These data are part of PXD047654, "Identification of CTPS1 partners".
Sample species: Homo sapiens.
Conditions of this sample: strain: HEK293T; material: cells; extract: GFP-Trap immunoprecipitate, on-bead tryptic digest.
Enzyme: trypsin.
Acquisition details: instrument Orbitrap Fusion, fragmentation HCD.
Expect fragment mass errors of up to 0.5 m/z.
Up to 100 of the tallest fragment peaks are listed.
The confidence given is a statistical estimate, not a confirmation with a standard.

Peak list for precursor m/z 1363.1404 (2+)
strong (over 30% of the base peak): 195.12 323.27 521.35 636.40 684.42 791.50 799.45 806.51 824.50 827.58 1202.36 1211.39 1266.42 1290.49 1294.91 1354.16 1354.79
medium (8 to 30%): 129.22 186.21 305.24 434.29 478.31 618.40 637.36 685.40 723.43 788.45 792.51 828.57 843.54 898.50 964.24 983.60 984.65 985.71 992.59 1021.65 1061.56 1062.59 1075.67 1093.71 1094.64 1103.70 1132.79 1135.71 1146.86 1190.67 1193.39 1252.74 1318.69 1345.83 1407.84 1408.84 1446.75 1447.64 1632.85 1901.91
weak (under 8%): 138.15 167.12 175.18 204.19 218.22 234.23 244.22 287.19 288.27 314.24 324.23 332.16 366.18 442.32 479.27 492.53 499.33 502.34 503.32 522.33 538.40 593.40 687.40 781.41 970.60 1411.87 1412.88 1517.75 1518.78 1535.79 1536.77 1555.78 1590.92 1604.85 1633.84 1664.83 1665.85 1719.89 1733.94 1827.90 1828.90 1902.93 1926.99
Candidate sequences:
#1 HGKPTDSTPATWKQEYVDYSESAK: 99%
PTMs: none; Monoisotopic mass: 2724.2667 Da; Share of listed intensity explained: 68%; From protein: H/ACA ribonucleoprotein complex subunit DKC1 (DKC1, O60832); Species: Homo sapiens
Matched peaks:
ion	m/z
y1-H2O	129.22
a2	167.12
b2	195.12
y2	218.22
y3-H2O	287.19
y3-NH3	288.27
y3 or b3-H2O	305.24
b3	323.27
y4	434.29
y5 or b5	521.35
b6-H2O	618.40
b6	636.40
b6 13C	637.36
y6	684.42
y6 13C	685.40
b7	723.43
y7-H2O	781.41
y7	799.45
b8-H2O	806.51
b8	824.50
y8	898.50
b17 2+	964.24
b10	992.59
b18 2+	1021.65
y9	1061.56
y9 13C	1062.59
b11-H2O	1075.67
b11	1093.71
b11 13C	1094.64
b20 2+	1146.86
y10	1190.67
y21 2+	1202.36
b21 2+	1211.39
y22 2+	1266.42
b23 2+	1290.49
y23 2+	1294.91
y11	1318.69
prec-H2O 2+	1354.16
b13	1407.84
b13 13C	1408.84
y12	1446.75
y12 13C	1447.64
b14-H2O	1517.75
b14	1535.79
b14 13C	1536.77
y13	1632.85
y13 13C	1633.84
b15	1664.83
b15 13C	1665.85
y14	1733.94
b16	1827.90
b16 13C	1828.90
y16	1901.91
y16 13C	1902.93
b17	1926.99